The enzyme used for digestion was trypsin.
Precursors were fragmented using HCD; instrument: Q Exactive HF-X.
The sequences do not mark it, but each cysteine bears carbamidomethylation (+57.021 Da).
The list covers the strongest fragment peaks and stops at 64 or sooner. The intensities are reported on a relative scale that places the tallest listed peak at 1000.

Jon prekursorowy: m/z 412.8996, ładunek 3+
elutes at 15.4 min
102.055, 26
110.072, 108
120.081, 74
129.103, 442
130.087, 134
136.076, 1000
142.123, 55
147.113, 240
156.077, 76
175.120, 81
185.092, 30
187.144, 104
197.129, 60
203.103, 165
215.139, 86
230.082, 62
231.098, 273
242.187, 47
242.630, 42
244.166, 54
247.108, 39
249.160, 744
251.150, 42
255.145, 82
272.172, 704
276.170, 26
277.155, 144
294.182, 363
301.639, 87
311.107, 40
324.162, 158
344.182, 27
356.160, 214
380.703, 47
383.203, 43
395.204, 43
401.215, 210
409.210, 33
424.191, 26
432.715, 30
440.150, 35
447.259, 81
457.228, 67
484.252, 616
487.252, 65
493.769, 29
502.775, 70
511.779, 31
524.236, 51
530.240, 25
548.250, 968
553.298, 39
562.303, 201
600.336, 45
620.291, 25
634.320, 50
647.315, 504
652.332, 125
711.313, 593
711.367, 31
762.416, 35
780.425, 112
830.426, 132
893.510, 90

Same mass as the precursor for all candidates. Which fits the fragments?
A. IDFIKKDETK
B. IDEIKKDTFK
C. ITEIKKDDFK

ITEIKKDDFK, choice C. Count of matched b and y ions: 2 for A, 3 for B and 12 for C.

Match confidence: 99%
Labelled peaks: 129.103 -> y(1)-H2O | 294.182 -> y(2) | 147.113 -> y(1) | 562.303 -> y(9)²⁺ | 277.155 -> y(2)-NH3 | 130.087 -> y(1)-NH3 | 652.332 -> y(5) | 780.425 -> y(6) | 187.144 -> a(2) | 893.510 -> y(7) | 215.139 -> b(2) | 447.259 -> y(7)²⁺ | 120.081 -> immonium F | 502.775 -> y(8)-H2O²⁺ | 487.252 -> int(KKDD) | 197.129 -> b(2)-H2O | 524.236 -> y(4) | 634.320 -> y(5)-H2O | 553.298 -> y(9)-H2O²⁺ | 762.416 -> y(6)-H2O | 409.210 -> y(3) | 511.779 -> y(8)²⁺ | 344.182 -> b(3) | 276.170 -> y(2)-H2O | 102.055 -> immonium E